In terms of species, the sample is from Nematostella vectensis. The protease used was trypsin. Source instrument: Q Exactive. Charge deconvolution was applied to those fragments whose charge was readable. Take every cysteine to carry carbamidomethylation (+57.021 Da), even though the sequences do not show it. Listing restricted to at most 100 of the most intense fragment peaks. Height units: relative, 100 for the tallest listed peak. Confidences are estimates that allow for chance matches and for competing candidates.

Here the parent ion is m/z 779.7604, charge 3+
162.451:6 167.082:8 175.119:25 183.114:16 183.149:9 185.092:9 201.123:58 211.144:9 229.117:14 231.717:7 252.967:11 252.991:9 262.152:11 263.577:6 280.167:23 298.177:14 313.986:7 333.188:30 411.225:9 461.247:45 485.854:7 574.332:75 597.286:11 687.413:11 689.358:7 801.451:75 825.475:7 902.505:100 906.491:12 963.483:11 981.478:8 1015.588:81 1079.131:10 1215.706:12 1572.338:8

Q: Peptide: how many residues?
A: Peptide length = 22 residues.

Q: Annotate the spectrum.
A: 175.119 y1 +R; 262.152 y2 +S; 333.188 y3 +A; 461.247 y4 +Q; 574.332 y5 +L; 687.413 y6 +L; 801.451 y7 +N; 902.505 y8 +T; 1015.588 y9 +L; 1215.706 y11 +SI; 906.491 y17++; 229.117 b2 +EV; 201.123 a2; 298.177 a3; 167.082 internal PS-H2O; 183.149 internal LP-CO; 185.092 internal PS; 211.144 internal LP; 411.225 internal PLAE; 597.286 internal PLAEAD

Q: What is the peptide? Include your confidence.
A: EVPSLPLAEADSILTNLLQASR
Conf.: confident

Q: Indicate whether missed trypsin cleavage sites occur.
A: No, none.